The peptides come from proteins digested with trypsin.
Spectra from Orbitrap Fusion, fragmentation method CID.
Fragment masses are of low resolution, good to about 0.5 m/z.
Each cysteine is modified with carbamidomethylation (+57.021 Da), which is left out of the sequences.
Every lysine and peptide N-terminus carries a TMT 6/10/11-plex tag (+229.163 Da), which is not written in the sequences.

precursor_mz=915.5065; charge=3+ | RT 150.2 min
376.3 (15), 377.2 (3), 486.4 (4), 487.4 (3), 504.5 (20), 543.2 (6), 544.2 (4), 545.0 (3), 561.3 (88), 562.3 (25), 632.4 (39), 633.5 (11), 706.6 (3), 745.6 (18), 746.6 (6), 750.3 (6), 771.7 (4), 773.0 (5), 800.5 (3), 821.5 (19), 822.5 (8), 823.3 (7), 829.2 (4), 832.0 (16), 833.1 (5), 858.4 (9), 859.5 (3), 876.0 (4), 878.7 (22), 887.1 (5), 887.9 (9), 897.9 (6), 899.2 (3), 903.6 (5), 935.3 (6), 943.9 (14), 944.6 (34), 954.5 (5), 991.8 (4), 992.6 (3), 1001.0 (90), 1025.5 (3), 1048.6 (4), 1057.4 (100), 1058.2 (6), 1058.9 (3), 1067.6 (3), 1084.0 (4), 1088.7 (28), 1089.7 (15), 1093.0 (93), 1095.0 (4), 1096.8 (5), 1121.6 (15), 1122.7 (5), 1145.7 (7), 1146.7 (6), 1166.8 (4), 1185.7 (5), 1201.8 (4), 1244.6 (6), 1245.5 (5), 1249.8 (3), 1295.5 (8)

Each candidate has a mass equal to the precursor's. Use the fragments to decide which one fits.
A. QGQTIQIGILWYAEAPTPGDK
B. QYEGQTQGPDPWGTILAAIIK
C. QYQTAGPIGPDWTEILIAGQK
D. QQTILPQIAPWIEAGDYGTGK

QYQTAGPIGPDWTEILIAGQK, option C.

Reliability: firm
Peak annotations: 376.3 [y1] | 377.2 [y1 isotope] | 504.5 [y2] | 561.3 [y3] | 562.3 [y3 isotope] | 632.4 [y4] | 633.5 [y4 isotope] | 745.6 [y5] | 746.6 [y5 isotope] | 750.3 [b4] | 800.5 [y12++] | 821.5 [b5] | 822.5 [b5 isotope] | 829.2 [y13++] | 858.4 [y6] | 859.5 [y6 isotope] | 878.7 [b14-H2O++ or b6] | 887.9 [b14++] | 943.9 [b15++] | 1001.0 [b16++] | 1057.4 [b17++] | 1088.7 [b8] | 1089.7 [b8 isotope] | 1093.0 [b18++] | 1121.6 [b19++] | 1145.7 [b9] | 1146.7 [b9 isotope] | 1201.8 [y9]